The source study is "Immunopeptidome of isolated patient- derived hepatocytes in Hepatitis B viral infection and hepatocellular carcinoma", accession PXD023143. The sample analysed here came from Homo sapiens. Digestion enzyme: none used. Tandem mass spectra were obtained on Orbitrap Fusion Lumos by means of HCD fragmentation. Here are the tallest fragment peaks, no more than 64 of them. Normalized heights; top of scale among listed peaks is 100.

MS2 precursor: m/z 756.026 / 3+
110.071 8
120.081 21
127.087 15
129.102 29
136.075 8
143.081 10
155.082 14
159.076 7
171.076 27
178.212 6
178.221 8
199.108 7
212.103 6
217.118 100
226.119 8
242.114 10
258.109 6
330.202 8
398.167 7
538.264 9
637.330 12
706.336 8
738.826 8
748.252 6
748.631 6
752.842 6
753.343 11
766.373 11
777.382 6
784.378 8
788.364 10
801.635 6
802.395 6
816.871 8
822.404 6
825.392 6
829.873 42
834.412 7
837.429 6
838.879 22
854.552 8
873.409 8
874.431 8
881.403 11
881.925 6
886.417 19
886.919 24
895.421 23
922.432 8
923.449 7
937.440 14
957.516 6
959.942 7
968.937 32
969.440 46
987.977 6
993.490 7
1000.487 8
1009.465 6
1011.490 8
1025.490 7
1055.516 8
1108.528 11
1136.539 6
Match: AISEHVEDAGVHSGDATLM[Oxidation]LPT (confident)
Modified residues: oxidation on M19 | Chemical formula: C95H152N26O36S | Protein: Carbamoyl-phosphate synthase [ammonia], mitochondrial (CPS1, P31327) | Protein positions: 1191-1212 | Taxon: Homo sapiens
Ion assignments: 110.071 imm(H) | 199.108 y2-H2O | 217.118 y2 | 330.202 y3 | 538.264 b5 | 637.330 b6 | 752.842 b15²⁺ | 766.373 b7 | 788.364 b16²⁺ | 829.873 b17-H2O²⁺ | 838.879 b17²⁺ | 881.403 b8 | 886.417 b18-H2O²⁺ | 886.919 b18-H2O²⁺ iso1 | 895.421 b18²⁺ | 959.942 b19-H2O²⁺ | 968.937 b19²⁺ | 969.440 b19²⁺ iso1 | 1009.465 b10 | 1025.490 b20²⁺ | 1108.528 b11